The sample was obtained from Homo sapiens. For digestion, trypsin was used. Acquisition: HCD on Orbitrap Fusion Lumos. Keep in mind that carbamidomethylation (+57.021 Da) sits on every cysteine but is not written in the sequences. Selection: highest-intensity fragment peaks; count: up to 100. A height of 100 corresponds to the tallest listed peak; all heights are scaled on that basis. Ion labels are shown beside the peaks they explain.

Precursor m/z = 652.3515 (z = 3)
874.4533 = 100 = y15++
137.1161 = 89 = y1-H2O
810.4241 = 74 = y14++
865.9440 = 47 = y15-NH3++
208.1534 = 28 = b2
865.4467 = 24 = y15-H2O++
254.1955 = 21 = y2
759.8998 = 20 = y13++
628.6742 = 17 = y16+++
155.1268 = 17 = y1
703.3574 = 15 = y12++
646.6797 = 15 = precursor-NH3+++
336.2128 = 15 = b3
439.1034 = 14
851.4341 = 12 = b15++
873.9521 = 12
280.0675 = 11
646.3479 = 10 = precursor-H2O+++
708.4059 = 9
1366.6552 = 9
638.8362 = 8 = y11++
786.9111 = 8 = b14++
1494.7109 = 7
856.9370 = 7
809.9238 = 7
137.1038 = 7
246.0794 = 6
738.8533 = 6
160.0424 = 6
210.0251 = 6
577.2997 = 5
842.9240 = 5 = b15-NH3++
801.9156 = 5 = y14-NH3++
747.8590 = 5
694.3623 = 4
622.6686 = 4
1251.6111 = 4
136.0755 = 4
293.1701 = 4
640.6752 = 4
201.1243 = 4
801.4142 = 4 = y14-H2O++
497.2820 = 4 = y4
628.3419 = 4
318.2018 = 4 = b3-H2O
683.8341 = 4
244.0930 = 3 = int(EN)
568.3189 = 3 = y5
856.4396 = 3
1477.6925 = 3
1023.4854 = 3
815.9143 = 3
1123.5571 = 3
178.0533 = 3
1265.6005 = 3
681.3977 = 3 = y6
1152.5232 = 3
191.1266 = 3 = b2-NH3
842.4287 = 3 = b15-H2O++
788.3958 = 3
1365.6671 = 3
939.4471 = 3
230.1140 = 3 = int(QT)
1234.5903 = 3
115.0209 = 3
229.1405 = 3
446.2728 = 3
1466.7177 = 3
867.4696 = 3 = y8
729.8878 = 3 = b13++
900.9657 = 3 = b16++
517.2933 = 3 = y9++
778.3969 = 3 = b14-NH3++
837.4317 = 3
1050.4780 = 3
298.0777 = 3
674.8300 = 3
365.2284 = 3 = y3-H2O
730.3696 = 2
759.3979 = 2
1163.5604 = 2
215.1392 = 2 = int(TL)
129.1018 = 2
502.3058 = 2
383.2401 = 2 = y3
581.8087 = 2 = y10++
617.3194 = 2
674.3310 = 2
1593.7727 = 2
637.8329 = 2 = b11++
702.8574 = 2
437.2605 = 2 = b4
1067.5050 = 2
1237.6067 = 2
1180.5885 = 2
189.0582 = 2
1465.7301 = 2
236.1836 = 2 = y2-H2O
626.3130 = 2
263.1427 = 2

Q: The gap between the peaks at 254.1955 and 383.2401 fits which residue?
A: With a residue mass of 129.0426, glutamate (E) matches the gap of 129.0446.

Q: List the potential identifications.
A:
* AK[+8.0142]QTLENER[+10.0083]GELANEVK[+8.0142]	99%